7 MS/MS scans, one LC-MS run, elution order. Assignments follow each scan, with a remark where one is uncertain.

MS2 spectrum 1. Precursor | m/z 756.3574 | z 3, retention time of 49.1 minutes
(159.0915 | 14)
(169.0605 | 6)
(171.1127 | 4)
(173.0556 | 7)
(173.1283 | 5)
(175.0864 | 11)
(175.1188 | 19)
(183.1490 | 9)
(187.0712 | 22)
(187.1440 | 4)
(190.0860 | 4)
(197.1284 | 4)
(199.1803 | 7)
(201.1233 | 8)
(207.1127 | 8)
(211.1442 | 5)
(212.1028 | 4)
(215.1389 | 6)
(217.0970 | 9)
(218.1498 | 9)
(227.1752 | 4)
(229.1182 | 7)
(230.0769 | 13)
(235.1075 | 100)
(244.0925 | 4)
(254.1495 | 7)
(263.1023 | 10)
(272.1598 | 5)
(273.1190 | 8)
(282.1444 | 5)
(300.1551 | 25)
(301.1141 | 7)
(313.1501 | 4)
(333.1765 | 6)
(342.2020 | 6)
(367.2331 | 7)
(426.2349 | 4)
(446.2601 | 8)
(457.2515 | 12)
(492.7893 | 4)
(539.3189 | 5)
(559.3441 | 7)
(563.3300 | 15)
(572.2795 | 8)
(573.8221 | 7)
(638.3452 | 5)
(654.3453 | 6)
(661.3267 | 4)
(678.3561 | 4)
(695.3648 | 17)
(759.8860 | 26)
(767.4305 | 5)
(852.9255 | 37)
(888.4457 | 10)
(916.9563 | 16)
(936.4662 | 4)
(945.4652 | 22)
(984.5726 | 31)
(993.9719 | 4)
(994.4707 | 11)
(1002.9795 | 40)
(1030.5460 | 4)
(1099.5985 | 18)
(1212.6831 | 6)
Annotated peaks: 175.1188 y_1 | 563.3300 y_4 | 678.3561 y_5 | 573.8221 y_9²⁺ | 638.3452 y_10²⁺ | 695.3648 y_11²⁺ | 759.8860 y_12²⁺ | 852.9255 y_13²⁺ | 888.4457 y_14²⁺ | 916.9563 y_15²⁺ | 945.4652 y_16²⁺ | 1002.9795 y_17²⁺ | 263.1023 b_2 | 661.3267 y_5-NH3 | 1030.5460 y_8-NH3 | 936.4662 y_16-H2O²⁺ | 993.9719 y_17-H2O²⁺ | 994.4707 y_17-NH3²⁺ | 235.1075 a_2 | 173.0556 internal N[+0.9840]G | 201.1233 internal EV-CO | 229.1182 internal EV | 230.0769 internal N[+0.9840]GG | 244.0925 internal EN | 301.1141 internal N[+0.9840]GGA | 159.0915 imm(W)
Possible sequences:
#1 DFN[+0.9840]GGAWENEVNVRDFIQR [90%]

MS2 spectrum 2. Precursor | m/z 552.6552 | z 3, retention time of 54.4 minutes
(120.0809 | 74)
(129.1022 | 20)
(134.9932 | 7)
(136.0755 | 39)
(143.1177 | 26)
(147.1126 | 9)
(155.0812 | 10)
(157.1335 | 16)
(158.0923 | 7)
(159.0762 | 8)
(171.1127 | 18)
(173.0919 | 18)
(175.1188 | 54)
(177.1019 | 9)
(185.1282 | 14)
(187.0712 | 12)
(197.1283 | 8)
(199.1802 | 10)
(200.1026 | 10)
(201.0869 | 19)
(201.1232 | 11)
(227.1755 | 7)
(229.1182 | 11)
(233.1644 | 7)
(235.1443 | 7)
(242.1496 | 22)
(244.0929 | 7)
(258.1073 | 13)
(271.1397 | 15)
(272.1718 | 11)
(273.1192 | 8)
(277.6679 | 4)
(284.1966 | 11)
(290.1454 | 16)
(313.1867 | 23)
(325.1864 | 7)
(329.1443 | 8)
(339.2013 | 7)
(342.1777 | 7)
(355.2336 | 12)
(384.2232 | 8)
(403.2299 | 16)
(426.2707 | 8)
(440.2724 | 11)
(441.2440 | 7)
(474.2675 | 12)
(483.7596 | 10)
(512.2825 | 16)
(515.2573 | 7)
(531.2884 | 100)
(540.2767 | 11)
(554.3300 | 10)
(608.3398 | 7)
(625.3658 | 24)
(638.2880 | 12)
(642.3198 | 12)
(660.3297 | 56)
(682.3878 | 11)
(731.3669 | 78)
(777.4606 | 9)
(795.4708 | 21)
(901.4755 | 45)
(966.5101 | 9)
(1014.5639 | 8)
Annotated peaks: 175.1188 y_1 | 540.2767 y_4 | 901.4755 y_7 | 1014.5639 y_8 | 227.1755 b_2 | 158.0923 y_1-NH3 | 199.1802 a_2 | 284.1966 internal LGI | 120.0809 imm(F) | 136.0755 imm(Y)
Possible sequences:
#1 ILNQLGITFLTYTR via the M+3 peak [70%]

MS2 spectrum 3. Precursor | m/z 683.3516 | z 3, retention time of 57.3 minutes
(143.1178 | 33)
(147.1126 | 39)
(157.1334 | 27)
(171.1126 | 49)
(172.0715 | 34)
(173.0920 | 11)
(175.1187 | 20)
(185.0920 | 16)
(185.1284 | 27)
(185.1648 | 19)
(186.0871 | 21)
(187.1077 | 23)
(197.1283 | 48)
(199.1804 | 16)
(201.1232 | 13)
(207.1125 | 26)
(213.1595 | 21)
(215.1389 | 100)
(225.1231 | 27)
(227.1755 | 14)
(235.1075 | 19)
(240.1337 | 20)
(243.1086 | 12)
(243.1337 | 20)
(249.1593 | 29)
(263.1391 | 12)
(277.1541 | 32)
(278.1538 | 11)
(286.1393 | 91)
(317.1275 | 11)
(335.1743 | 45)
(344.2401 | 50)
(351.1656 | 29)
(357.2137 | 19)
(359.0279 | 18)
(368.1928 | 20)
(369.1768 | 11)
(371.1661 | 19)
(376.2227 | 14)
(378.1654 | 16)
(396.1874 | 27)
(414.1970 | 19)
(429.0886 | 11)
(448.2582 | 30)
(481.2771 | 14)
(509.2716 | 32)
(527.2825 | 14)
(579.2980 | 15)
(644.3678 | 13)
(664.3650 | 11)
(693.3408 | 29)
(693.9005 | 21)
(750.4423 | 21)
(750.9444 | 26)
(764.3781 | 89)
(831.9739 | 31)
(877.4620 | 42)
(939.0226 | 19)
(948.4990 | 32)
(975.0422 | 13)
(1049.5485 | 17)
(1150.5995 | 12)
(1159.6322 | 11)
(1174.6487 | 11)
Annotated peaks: 147.1126 y_1 | 278.1538 y_2 | 335.1743 y_3 | 448.2582 y_4 | 579.2980 y_5 | 693.3408 y_6 | 764.3781 y_7 | 877.4620 y_8 | 948.4990 y_9 | 1049.5485 y_10 | 1150.5995 y_11 | 243.1337 b_2 | 414.1970 b_4 | 527.2825 b_5 | 225.1231 b_2-H2O | 396.1874 b_4-H2O | 509.2716 b_5-H2O | 215.1389 a_2 | 186.0871 internal GAG | 243.1086 internal AGN | 317.1275 internal ANM | 357.2137 internal TAIA
Possible sequences:
#1 EIGNIGAGNATTAIANMLGMK via the M+1 peak [98%]

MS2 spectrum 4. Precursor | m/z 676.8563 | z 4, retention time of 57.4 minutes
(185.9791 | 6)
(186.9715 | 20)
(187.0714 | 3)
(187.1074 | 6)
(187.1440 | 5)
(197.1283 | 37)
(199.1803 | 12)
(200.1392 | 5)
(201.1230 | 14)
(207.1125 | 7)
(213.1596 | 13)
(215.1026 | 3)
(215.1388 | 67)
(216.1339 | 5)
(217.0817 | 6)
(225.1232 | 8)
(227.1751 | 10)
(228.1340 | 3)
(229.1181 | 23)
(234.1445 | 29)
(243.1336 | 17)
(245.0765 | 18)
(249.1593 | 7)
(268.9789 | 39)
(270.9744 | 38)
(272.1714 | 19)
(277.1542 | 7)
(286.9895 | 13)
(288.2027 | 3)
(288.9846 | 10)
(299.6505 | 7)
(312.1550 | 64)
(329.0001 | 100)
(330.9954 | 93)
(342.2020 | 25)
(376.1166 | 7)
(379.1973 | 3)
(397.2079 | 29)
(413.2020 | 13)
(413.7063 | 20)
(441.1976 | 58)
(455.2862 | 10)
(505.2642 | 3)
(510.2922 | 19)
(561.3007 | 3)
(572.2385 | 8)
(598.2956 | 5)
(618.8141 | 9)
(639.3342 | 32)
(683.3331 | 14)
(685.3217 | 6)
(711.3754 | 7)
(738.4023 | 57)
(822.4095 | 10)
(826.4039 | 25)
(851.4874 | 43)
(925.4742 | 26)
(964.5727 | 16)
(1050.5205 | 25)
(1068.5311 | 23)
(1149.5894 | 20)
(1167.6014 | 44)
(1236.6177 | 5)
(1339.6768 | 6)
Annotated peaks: 234.1445 y_2 | 397.2079 y_3 | 510.2922 y_4 | 639.3342 y_5 | 738.4023 y_6 | 851.4874 y_7 | 964.5727 y_8 | 1339.6768 y_11 | 243.1336 b_2 | 1068.5311 b_9 | 1167.6014 b_10 | 216.1339 y_2-H2O | 379.1973 y_3-H2O | 225.1232 b_2-H2O | 822.4095 b_7-H2O | 1050.5205 b_9-H2O | 1149.5894 b_10-H2O | 215.1388 a_2 | 312.1550 internal DVP | 342.2020 internal IVE | 376.1166 internal DEM | 441.1976 internal PVDE | 455.2862 internal LIVE | 505.2642 internal VELY | 572.2385 internal PVDEM | 598.2956 internal PSREQ | 685.3217 internal PVDEML | 711.3754 internal PSREQI
Possible sequences:
#1 ELPSREQIDVPVDEMLIVELYSK via the M+2 peak [99%]

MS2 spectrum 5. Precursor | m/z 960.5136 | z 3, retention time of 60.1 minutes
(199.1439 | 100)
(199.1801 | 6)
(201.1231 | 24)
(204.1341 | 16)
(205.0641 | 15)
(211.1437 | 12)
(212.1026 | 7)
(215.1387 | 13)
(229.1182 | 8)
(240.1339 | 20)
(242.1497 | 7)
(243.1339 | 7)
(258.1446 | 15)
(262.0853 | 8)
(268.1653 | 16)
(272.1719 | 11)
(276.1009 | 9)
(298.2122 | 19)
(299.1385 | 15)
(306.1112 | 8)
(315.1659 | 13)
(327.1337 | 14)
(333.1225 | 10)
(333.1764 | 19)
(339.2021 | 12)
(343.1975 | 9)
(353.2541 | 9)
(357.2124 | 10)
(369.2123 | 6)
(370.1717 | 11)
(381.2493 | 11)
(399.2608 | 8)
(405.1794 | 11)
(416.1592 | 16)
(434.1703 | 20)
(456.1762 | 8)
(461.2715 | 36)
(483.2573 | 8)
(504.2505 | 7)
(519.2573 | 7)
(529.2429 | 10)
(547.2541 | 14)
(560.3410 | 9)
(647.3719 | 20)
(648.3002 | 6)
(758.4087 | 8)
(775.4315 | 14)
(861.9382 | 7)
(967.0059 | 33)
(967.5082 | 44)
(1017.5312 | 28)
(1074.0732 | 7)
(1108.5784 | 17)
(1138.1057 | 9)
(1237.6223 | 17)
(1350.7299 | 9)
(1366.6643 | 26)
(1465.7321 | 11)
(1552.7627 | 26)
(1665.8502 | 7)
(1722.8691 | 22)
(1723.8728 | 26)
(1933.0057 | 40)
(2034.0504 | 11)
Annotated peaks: 204.1341 y_2 | 333.1764 y_3 | 461.2715 y_4 | 560.3410 y_5 | 647.3719 y_6 | 775.4315 y_7 | 1108.5784 y_9 | 1237.6223 y_10 | 1366.6643 y_11 | 1465.7321 y_12 | 1552.7627 y_13 | 1665.8502 y_14 | 1722.8691 y_15 | 861.9382 y_15²⁺ | 1933.0057 y_17 | 967.0059 y_17²⁺ | 2034.0504 y_18 | 1017.5312 y_18²⁺ | 1074.0732 y_19²⁺ | 1138.1057 y_21²⁺ | 199.1439 b_2 | 298.2122 b_3 | 399.2608 b_4 | 315.1659 y_3-H2O | 758.4087 y_7-NH3 | 381.2493 b_4-H2O | 201.1231 internal VT | 205.0641 internal GM[+15.9949] | 211.1437 internal PI | 215.1387 internal IT | 229.1182 internal VE | 240.1339 internal KE-H2O | 242.1497 internal GAI | 258.1446 internal KE | 262.0853 internal GM[+15.9949]G | 268.1653 internal PIG | 276.1009 internal M[+15.9949]GA | 306.1112 internal TGM[+15.9949] | 333.1225 internal GM[+15.9949]GA | 339.2021 internal VKE-H2O | 343.1975 internal GAIT | 357.2124 internal VKE | 369.2123 internal TPIG | 405.1794 internal VTGM[+15.9949] | 967.5082 y_17²⁺+i | 1723.8728 y_15+i
Possible sequences:
#1 VVVTGM[+15.9949]GAITPIGLSVEEFWQSVKEGK via the M+2 peak [99%]

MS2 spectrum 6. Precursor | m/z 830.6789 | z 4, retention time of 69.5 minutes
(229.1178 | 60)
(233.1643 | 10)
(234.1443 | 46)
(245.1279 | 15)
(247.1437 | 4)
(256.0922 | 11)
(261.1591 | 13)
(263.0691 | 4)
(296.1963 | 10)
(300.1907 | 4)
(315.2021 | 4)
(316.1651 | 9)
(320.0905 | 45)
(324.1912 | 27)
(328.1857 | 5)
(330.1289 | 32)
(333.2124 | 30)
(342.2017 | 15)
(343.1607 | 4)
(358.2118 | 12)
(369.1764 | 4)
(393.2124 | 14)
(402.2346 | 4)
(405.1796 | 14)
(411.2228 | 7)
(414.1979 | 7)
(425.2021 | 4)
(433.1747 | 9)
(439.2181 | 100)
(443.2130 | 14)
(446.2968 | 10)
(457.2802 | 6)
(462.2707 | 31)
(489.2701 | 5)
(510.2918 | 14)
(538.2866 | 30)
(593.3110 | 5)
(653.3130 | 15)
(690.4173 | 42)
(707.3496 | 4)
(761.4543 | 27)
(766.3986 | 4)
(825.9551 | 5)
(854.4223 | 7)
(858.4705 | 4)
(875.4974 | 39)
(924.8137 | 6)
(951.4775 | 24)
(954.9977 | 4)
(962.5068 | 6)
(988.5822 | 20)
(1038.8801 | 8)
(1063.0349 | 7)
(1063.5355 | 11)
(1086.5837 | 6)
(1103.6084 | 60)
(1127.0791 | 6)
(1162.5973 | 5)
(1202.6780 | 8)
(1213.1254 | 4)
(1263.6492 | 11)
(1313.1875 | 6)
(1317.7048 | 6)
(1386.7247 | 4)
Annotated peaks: 462.2707 y_4 | 593.3110 y_5 | 707.3496 y_6 | 854.4223 y_7 | 825.9551 y_14²⁺ | 954.9977 y_16²⁺ | 1063.0349 y_18²⁺ | 1127.0791 y_19²⁺ | 1162.5973 y_20²⁺ | 1213.1254 y_21²⁺ | 1263.6492 y_22²⁺ | 1313.1875 y_23²⁺ | 1386.7247 y_24²⁺ | 924.8137 y_24³⁺ | 962.5068 y_25³⁺ | 320.0905 b_3 | 433.1747 b_4 | 256.0922 b_3-CH4SO | 369.1764 b_4-CH4SO | 405.1796 a_4 | 1063.5355 y_18²⁺+i
Possible sequences:
#1 GM[+15.9949]DIIFVTTAKTDEEARELLTLFNMPFAK via the M+2 peak [99%]

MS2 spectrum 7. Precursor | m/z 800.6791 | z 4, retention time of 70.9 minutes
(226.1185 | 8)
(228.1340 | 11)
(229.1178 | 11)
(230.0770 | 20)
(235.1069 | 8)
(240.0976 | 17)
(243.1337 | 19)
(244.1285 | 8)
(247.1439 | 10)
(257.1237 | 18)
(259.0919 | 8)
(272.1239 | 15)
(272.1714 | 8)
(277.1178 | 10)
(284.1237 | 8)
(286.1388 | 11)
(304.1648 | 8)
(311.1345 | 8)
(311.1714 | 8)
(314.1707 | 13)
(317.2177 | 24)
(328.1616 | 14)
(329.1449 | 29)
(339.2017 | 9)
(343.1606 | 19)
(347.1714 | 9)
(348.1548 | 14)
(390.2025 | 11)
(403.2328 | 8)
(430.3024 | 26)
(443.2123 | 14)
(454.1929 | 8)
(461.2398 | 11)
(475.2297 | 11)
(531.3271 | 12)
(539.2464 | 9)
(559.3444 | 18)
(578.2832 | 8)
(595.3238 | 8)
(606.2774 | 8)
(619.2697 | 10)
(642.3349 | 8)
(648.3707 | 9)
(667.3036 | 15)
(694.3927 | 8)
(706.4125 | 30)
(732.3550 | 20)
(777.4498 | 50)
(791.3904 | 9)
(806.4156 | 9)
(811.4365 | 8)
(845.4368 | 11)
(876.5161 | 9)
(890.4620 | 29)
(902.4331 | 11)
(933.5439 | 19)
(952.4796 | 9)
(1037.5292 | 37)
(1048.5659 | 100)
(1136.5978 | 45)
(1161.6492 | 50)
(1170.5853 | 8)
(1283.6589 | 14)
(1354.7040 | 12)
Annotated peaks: 317.2177 y_3 | 430.3024 y_4 | 559.3444 y_5 | 706.4125 y_6 | 777.4498 y_7 | 876.5161 y_8 | 933.5439 y_9 | 1048.5659 y_10 | 1161.6492 y_11 | 314.1707 b_3 | 443.2123 b_4 | 606.2774 b_5 | 791.3904 b_7 | 890.4620 b_8 | 1037.5292 b_9 | 1136.5978 b_10 | 1283.6589 b_11 | 642.3349 b_11²⁺ | 1354.7040 b_12 | 578.2832 a_5 | 228.1340 internal QV | 229.1178 internal LD | 230.0770 internal DN | 243.1337 internal LE | 247.1439 internal VF | 257.1237 internal QQ | 259.0919 internal EE | 272.1239 internal DGV | 277.1178 internal FE | 286.1388 internal LDG | 304.1648 internal GVF | 328.1616 internal AQQ | 329.1449 internal VDN | 343.1606 internal QVD | 347.1714 internal FAQ | 348.1548 internal AFE | 390.2025 internal FEL | 403.2328 internal GVFV | 461.2398 internal AFEL | 475.2297 internal FAQQ
Possible sequences:
#1 ALEEYKGVFVFAQQVDNVLDGVAFELLGK via the M+1 peak [90%]

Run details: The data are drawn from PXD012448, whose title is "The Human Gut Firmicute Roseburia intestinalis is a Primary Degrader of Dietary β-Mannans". The sample was taken from Roseburia intestinalis L1-82. The sample: strain: L1-82; genome: PRJNA30005; medium: YCFA with 0.5% glucose; time: mid-exponential phase. Enzyme used for proteolysis: trypsin. Mass spectrometer Q Exactive, fragmentation HCD.